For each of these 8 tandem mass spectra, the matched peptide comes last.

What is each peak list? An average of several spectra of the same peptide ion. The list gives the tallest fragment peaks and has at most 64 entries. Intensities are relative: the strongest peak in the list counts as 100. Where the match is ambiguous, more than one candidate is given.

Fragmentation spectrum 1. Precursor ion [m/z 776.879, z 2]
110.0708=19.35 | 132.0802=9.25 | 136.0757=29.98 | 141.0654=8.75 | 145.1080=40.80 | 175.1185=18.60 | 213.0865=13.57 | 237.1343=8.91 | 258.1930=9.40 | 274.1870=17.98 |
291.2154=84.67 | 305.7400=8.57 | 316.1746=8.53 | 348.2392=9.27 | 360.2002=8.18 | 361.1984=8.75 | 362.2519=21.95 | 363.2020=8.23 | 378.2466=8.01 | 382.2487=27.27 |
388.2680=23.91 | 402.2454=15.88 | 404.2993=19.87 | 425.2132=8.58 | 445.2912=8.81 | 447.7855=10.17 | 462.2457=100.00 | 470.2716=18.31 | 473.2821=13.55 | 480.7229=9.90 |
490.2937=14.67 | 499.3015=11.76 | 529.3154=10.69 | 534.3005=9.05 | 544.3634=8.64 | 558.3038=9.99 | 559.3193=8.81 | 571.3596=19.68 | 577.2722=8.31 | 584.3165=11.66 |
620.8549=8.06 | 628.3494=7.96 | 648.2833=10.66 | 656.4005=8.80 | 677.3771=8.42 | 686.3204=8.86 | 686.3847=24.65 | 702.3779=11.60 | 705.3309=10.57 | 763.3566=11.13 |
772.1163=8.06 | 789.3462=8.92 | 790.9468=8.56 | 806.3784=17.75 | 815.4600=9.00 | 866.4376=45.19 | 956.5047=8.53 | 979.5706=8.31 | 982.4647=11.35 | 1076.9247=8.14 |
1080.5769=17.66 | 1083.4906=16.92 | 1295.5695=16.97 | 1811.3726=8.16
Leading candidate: [+144.1021]-LPDNYTQDTWR
How sure: 99%
Explained peaks: 136.0757 [immonium Y], 145.1080 [intact tag], 175.1185 [y1], 258.1930 [b1], 361.1984 [y2], 462.2457 [y3], 470.2716 [b3], 577.2722 [y4], 584.3165 [b4], 648.2833 [y10++], 705.3309 [y5], 789.3462 [y6-NH3], 806.3784 [y6], 1083.4906 [y8], 1295.5695 [y10]

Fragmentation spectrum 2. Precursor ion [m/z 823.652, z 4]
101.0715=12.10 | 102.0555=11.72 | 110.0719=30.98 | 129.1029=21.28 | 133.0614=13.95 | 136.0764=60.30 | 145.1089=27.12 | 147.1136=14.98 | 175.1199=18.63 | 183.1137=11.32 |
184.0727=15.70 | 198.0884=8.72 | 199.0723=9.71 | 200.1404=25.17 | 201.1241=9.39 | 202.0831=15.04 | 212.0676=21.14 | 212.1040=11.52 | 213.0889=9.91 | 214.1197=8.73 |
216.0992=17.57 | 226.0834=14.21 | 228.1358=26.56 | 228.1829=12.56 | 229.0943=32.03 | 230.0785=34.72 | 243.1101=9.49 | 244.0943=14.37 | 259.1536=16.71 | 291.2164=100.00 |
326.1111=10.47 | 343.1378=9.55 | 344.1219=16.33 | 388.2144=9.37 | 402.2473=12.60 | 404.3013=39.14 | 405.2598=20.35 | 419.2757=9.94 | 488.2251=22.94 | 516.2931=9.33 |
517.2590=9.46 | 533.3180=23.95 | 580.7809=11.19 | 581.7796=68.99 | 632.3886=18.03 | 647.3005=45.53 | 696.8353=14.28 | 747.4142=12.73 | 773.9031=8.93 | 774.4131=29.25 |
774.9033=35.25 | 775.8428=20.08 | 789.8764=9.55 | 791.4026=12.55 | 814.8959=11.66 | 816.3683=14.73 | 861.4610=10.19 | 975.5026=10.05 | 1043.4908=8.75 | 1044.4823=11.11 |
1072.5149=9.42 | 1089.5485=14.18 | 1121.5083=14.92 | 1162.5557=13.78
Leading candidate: [+144.1021]-K[+144.1021]DQDEEEMVGQNGNINLNNNDVNQK[+144.1021]
How sure: 99%
Explained peaks: 101.0715 [immonium Q], 102.0555 [immonium E], 145.1089 [intact tag], 291.2164 [y1], 343.1378 [int(NNN)], 344.1219 [int(NND)], 388.2144 [b4++], 402.2473 [y2-NH3], 419.2757 [y2], 516.2931 [y3-NH3], 517.2590 [b6++], 533.3180 [y3], 581.7796 [b7++], 632.3886 [y4], 647.3005 [b8++], 696.8353 [b9++], 747.4142 [y5], 861.4610 [y6], 975.5026 [y7], 1072.5149 [y8-NH3], 1089.5485 [y8], 1162.5557 [b7]

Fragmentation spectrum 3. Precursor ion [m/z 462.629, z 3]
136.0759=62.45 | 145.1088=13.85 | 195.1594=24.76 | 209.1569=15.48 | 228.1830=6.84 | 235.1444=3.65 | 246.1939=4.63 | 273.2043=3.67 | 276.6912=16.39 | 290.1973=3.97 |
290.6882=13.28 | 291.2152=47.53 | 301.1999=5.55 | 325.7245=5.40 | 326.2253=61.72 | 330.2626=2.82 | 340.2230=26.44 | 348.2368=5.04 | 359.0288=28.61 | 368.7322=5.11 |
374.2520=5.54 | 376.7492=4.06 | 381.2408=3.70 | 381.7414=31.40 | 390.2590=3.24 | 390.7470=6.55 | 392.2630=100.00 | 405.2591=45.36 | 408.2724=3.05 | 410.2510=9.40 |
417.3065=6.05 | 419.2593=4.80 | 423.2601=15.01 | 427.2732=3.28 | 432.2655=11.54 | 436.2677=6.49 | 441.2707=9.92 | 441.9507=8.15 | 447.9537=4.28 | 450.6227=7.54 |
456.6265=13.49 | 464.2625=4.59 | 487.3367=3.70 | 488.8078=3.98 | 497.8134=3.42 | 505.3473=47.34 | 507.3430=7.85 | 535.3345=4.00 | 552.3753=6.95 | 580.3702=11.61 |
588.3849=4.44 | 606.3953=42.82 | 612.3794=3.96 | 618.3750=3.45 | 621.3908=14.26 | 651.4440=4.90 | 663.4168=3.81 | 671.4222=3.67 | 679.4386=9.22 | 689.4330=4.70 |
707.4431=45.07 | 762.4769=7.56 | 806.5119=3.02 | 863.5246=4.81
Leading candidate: [+144.1021]-K[+144.1021]YVTTLTK[+144.1021]
How sure: 99%
Explained peaks: 136.0759 [immonium Y], 145.1088 [intact tag], 209.1569 [b1++], 273.2043 [y1-H2O], 290.6882 [b2++], 291.2152 [y1], 340.2230 [b3++], 374.2520 [y2-H2O], 381.7414 [b4-H2O++], 390.7470 [b4++], 392.2630 [y2], 417.3065 [b1], 432.2655 [b5-H2O++], 441.2707 [b5++], 456.6265 [prec-H2O+++], 487.3367 [y3-H2O], 488.8078 [b6-H2O++], 497.8134 [b6++], 505.3473 [y3], 552.3753 [a2], 580.3702 [b2], 588.3849 [y4-H2O], 606.3953 [y4], 651.4440 [a3], 679.4386 [b3], 689.4330 [y5-H2O], 707.4431 [y5], 762.4769 [b4-H2O], 806.5119 [y6], 863.5246 [b5-H2O]

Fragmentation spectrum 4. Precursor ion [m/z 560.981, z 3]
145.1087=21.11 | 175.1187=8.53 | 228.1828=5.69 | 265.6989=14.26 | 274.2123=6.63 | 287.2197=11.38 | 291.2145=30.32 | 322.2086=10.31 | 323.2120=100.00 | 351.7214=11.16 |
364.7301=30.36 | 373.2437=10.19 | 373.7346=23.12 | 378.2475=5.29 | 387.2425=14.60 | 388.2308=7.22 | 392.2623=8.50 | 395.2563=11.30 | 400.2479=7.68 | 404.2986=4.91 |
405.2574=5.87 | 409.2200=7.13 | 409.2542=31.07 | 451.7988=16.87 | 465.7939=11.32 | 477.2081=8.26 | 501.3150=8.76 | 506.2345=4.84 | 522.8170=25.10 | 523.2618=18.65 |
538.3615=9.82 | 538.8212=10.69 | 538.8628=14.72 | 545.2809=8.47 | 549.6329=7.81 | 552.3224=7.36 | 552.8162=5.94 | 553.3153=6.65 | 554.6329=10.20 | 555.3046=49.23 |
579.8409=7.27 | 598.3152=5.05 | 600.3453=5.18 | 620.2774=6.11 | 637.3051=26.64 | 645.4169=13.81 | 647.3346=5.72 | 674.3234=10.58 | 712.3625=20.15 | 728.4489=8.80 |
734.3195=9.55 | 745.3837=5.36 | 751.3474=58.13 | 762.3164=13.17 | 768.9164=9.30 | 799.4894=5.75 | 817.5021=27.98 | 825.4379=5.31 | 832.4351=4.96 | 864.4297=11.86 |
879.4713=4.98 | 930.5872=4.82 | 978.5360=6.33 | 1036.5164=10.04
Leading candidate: [+144.1021]-IK[+144.1021]DTAINNNSFR
How sure: 99%
Explained peaks: 145.1087 [intact tag], 175.1187 [y1], 265.6989 [b2++], 323.2120 [b3++], 364.7301 [b4-H2O++], 373.7346 [b4++], 388.2308 [int(K[+144.1021]D)], 400.2479 [b5-H2O++], 409.2200 [y3], 409.2542 [b5++], 465.7939 [b6++], 506.2345 [y4-NH3], 522.8170 [b7++], 523.2618 [y4], 555.3046 [prec-NH3+++], 579.8409 [b8++], 620.2774 [y5-NH3], 637.3051 [y5], 645.4169 [b3], 728.4489 [b4-H2O], 734.3195 [y6-NH3], 751.3474 [y6], 799.4894 [b5-H2O], 817.5021 [b5], 864.4297 [y7], 930.5872 [b6], 1036.5164 [y9]

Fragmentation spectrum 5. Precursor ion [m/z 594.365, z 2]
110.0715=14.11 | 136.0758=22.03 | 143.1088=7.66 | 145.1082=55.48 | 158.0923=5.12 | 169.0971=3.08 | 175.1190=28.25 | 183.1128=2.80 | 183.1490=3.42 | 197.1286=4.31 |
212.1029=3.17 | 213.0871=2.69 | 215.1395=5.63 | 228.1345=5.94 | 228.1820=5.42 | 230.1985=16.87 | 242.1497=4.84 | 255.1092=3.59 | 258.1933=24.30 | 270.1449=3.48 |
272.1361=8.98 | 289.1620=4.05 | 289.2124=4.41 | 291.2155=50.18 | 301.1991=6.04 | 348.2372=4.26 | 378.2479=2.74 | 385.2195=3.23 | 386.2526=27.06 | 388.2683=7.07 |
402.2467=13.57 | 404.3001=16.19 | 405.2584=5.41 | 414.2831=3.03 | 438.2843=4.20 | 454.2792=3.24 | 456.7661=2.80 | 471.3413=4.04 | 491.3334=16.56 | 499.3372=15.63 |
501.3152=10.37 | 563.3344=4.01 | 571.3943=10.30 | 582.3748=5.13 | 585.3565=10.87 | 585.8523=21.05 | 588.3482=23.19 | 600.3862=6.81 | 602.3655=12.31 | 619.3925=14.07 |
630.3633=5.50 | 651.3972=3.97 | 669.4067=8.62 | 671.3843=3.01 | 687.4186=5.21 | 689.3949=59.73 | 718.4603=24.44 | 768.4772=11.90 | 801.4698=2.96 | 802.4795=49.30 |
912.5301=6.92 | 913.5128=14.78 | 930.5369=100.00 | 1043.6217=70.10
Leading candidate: [+144.1021]-IQITSVINR
How sure: 99%
Explained peaks: 145.1082 [intact tag], 158.0923 [y1-NH3], 175.1190 [y1], 197.1286 [int(IT-H2O)], 215.1395 [int(IT)], 228.1345 [int(IN)], 230.1985 [a1], 242.1497 [int(QI)], 258.1933 [b1], 272.1361 [y2-NH3], 289.1620 [y2], 385.2195 [y3-NH3], 386.2526 [b2], 402.2467 [y3], 456.7661 [y8-H2O++], 471.3413 [a3], 499.3372 [b3], 501.3152 [y4], 582.3748 [b4-H2O], 585.3565 [prec-H2O++], 585.8523 [prec-NH3++], 588.3482 [y5], 600.3862 [b4], 669.4067 [b5-H2O], 671.3843 [y6-H2O], 687.4186 [b5], 689.3949 [y6], 768.4772 [b6-H2O], 802.4795 [y7], 912.5301 [y8-H2O], 913.5128 [y8-NH3], 930.5369 [y8]

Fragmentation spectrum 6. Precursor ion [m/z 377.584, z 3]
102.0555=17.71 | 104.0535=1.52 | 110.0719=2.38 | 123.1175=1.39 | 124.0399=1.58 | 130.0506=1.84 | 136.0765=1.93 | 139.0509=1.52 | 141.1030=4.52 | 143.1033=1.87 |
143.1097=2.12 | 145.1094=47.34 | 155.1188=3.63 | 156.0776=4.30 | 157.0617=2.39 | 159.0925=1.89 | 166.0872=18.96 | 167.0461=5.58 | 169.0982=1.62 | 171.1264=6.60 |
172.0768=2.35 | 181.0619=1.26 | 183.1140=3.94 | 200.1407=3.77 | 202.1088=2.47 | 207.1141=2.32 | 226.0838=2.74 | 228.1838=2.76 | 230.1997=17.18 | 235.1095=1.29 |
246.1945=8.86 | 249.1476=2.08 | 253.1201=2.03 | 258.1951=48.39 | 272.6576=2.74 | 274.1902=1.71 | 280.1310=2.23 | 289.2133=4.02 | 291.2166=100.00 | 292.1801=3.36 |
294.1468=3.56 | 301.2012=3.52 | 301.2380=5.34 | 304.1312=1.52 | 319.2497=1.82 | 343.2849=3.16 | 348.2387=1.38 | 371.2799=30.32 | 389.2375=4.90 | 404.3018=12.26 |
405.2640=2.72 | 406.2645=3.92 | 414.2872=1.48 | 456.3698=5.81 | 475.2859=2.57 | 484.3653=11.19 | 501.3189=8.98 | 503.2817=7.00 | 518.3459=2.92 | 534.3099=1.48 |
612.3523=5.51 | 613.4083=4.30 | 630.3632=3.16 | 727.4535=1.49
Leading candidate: [+144.1021]-LLLENIK[+144.1021]
How sure: 99%
Explained peaks: 102.0555 [immonium E], 145.1094 [intact tag], 230.1997 [a1], 258.1951 [b1], 274.1902 [y1-NH3], 291.2166 [y1], 343.2849 [a2], 371.2799 [b2], 404.3018 [y2], 456.3698 [a3], 484.3653 [b3], 501.3189 [y3-NH3], 518.3459 [y3], 613.4083 [b4], 630.3632 [y4-NH3], 727.4535 [b5]

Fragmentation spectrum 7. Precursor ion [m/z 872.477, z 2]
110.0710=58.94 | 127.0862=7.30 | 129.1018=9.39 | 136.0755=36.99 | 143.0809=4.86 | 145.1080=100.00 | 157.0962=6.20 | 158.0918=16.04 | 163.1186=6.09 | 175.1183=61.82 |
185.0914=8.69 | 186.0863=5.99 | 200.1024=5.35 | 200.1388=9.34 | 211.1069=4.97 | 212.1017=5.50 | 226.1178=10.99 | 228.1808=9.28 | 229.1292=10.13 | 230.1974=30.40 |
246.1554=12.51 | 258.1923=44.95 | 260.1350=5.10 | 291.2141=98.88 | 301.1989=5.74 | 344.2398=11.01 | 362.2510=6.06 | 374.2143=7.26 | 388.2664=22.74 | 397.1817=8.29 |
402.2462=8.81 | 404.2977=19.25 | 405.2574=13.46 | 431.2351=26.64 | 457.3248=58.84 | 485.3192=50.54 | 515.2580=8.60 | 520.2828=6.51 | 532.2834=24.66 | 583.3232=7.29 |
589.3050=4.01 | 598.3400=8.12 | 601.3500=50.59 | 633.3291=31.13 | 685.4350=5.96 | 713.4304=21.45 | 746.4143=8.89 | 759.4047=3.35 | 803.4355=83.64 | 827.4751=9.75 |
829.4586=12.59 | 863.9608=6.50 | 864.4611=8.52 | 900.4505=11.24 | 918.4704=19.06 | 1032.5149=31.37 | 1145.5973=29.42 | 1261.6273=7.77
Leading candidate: [+144.1021]-LNIDINNGLTTGQAR
How sure: 99%
Explained peaks: 145.1080 [intact tag], 158.0918 [y1-NH3], 175.1183 [y1], 186.0863 [int(GQ)], 200.1024 [int(QA)], 229.1292 [y2-NH3], 230.1974 [a1], 246.1554 [y2], 258.1923 [b1], 344.2398 [a2], 374.2143 [y3], 431.2351 [y4], 457.3248 [a3], 485.3192 [b3], 515.2580 [y5-NH3], 532.2834 [y5], 583.3232 [b4-NH3], 633.3291 [y6], 685.4350 [a5], 713.4304 [b5], 746.4143 [y7], 803.4355 [y8], 827.4751 [b6], 863.9608 [prec-NH3++], 864.4611 [prec-NH3++ iso1], 900.4505 [y9-NH3]

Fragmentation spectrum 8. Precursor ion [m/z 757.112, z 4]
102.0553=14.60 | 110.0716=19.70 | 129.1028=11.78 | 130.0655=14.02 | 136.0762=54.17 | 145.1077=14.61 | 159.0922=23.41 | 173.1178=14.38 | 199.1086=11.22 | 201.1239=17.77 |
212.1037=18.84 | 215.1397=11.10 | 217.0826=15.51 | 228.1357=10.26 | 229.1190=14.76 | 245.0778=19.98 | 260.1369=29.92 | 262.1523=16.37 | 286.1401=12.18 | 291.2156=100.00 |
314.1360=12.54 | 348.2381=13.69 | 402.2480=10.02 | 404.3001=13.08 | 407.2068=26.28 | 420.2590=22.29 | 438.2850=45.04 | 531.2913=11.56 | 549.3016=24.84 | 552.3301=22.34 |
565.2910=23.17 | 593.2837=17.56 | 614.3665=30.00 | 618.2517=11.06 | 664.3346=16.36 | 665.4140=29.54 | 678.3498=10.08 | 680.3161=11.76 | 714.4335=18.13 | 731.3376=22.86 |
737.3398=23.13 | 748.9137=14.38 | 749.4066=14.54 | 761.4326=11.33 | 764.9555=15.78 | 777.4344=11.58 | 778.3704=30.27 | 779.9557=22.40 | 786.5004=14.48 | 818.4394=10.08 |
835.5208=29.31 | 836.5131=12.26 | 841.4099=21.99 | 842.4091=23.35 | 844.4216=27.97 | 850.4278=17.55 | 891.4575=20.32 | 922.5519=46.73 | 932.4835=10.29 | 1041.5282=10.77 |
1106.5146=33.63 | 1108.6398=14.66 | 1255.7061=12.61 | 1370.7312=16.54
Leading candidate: [+144.1021]-IINEFDDDIDEVSEENLLNDEEK[+144.1021]
How sure: 90%
Explained peaks: 102.0553 [immonium E], 145.1077 [intact tag], 291.2156 [y1], 402.2480 [y2-H2O], 420.2590 [y2], 531.2913 [y3-H2O], 549.3016 [y3], 614.3665 [b4], 664.3346 [y4], 761.4326 [b5], 778.3704 [y5], 891.4575 [y6], 1106.5146 [b8]

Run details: This sample is of Plasmodium falciparum origin. Fragmentation technique: HCD.